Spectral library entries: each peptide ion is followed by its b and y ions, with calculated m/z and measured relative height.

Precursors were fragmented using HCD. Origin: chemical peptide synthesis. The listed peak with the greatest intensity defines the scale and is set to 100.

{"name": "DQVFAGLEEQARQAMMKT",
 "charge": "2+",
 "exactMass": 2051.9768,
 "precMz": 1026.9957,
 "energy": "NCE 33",
 "msms": {"244.093": [100, "b2"], "248.160": [16, "y2"], "343.161": [60, "b3"], "379.201": [8, "y3"], "490.230": [12, "b4"], "510.241": [4, "y4"], "561.267": [6, "b5"], "581.279": [3, "y5"], "618.288": [7, "b6"], "709.337": [1, "y6"], "731.372": [4, "b7"], "736.860": [1, "b13 2+"], "746.866": [5, "y13 2+"], "772.379": [5, "b14 2+"], "782.385": [8, "y14 2+"], "855.919": [17, "y15 2+"], "860.415": [1, "b8"], "865.438": [7, "y7"], "905.453": [9, "y16 2+"], "936.475": [7, "y8"], "967.467": [2, "b17 2+"], "969.482": [6, "y17 2+"], "1064.534": [8, "y9"], "1193.577": [11, "y10"], "1322.619": [13, "y11"], "1344.654": [2, "b12"], "1435.703": [5, "y12"], "1492.725": [14, "y13"], "1543.750": [2, "b14"], "1563.762": [8, "y14"]}}

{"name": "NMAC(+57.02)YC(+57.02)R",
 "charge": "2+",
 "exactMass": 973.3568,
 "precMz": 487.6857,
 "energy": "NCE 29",
 "msms": {"175.119": [11, "y1"], "246.091": [18, "b2"], "317.128": [9, "b3"], "329.625": [3, "y4 2+"], "335.150": [7, "y2"], "498.213": [14, "y3"], "658.244": [44, "y4"], "729.281": [100, "y5"], "860.321": [4, "y6"]}}

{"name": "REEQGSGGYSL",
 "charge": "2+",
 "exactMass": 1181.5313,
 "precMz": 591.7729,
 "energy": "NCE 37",
 "msms": {"132.102": [35, "y1"], "219.134": [66, "y2"], "286.151": [4, "b2"], "344.156": [2, "b6 2+"], "372.667": [2, "b7 2+"], "401.178": [3, "b8 2+"], "415.194": [12, "b3"], "526.226": [5, "b10 2+"], "543.252": [11, "b4"], "600.274": [9, "b5"], "687.306": [11, "b6"], "744.327": [15, "b7"], "801.349": [100, "b8"], "964.412": [46, "b9"], "1051.444": [10, "b10"]}}

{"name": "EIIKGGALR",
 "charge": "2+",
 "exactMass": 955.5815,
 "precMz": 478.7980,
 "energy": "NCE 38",
 "msms": {"175.119": [20, "y1"], "243.134": [22, "b2"], "271.171": [7, "b5 2+"], "288.203": [1, "y2"], "301.193": [15, "y6 2+"], "357.735": [4, "y7 2+"], "359.240": [2, "y3"], "416.262": [7, "y4"], "473.283": [100, "y5"], "541.334": [3, "b5"], "601.378": [80, "y6"], "714.462": [49, "y7"]}}

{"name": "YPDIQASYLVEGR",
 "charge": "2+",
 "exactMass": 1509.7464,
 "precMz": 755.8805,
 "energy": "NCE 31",
 "msms": {"175.119": [5, "y1"], "232.140": [23, "y2"], "261.123": [12, "b2"], "361.183": [14, "y3"], "376.150": [54, "b3"], "460.251": [14, "y4"], "489.234": [20, "b4"], "573.336": [15, "y5"], "617.293": [11, "b5"], "674.349": [61, "y12 2+"], "688.330": [7, "b6"], "736.399": [19, "y6"], "775.362": [4, "b7"], "823.431": [55, "y7"], "894.468": [94, "y8"], "938.425": [1, "b8"], "1022.527": [100, "y9"], "1051.510": [2, "b9"], "1135.611": [26, "y10"], "1150.578": [1, "b10"], "1250.638": [43, "y11"], "1347.690": [8, "y12"]}}

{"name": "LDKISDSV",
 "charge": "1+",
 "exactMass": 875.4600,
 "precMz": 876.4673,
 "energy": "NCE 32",
 "msms": {"205.118": [3, "y2"], "229.118": [5, "b2"], "357.213": [50, "b3"], "470.297": [100, "b4"], "520.261": [3, "y5"], "557.329": [26, "b5"], "648.356": [18, "y6"], "672.356": [44, "b6"], "759.388": [14, "b7"], "763.383": [6, "y7"]}}

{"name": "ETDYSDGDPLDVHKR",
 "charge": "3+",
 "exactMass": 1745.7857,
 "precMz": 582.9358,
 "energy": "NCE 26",
 "msms": {"175.119": [2, "y1"], "231.098": [4, "b2"], "303.214": [1, "y2"], "346.124": [3, "b3"], "432.756": [40, "y7 2+"], "440.273": [3, "y3"], "490.270": [3, "y8 2+"], "518.780": [22, "y9 2+"], "539.341": [3, "y4"], "576.294": [33, "y10 2+"], "619.810": [100, "y11 2+"], "654.368": [4, "y5"], "701.341": [20, "y12 2+"], "758.855": [26, "y13 2+"], "767.452": [1, "y6"], "809.379": [3, "y14 2+"], "864.505": [10, "y7"]}}

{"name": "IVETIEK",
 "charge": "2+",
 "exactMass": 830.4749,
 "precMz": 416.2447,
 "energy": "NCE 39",
 "msms": {"147.113": [73, "y1"], "213.160": [24, "b2"], "276.155": [100, "y2"], "342.202": [3, "b3"], "389.239": [38, "y3"], "443.250": [3, "b4"], "490.287": [33, "y4"], "619.330": [24, "y5"], "718.398": [15, "y6"]}}

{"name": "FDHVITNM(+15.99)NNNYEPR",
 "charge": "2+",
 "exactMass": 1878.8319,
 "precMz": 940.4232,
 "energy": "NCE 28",
 "msms": {"175.119": [3, "y1"], "272.172": [51, "y2"], "400.162": [100, "b3"], "401.214": [11, "y3"], "499.230": [89, "b4"], "564.278": [5, "y4"], "612.314": [47, "b5"], "678.321": [6, "y5"], "713.362": [12, "b6"], "740.846": [2, "y12 2+"], "792.363": [5, "y6"], "809.376": [49, "y13 2+"], "827.405": [5, "b7"], "866.889": [5, "y14 2+"], "906.406": [11, "y7"], "974.440": [3, "b8"], "1053.442": [8, "y8"], "1167.485": [22, "y9"], "1202.526": [2, "b10"], "1268.532": [57, "y10"], "1316.569": [2, "b11"], "1381.616": [54, "y11"], "1479.632": [3, "b12"], "1480.685": [13, "y12"], "1608.675": [7, "b13"]}}

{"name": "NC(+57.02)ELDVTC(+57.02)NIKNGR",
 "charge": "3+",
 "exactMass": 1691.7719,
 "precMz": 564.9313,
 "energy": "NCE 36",
 "msms": {"175.119": [18, "y1"], "232.140": [24, "y2"], "275.081": [58, "b2"], "294.185": [3, "y5 2+"], "346.183": [53, "y3"], "351.206": [4, "y6 2+"], "404.123": [19, "b3"], "431.222": [31, "y7 2+"], "474.278": [76, "y4"], "481.745": [84, "y8 2+"], "531.280": [46, "y9 2+"], "587.362": [29, "y5"], "588.793": [58, "y10 2+"], "645.335": [42, "y11 2+"], "701.405": [55, "y6"], "861.436": [73, "y7"], "962.484": [100, "y8"], "1061.552": [19, "y9"], "1176.579": [19, "y10"]}}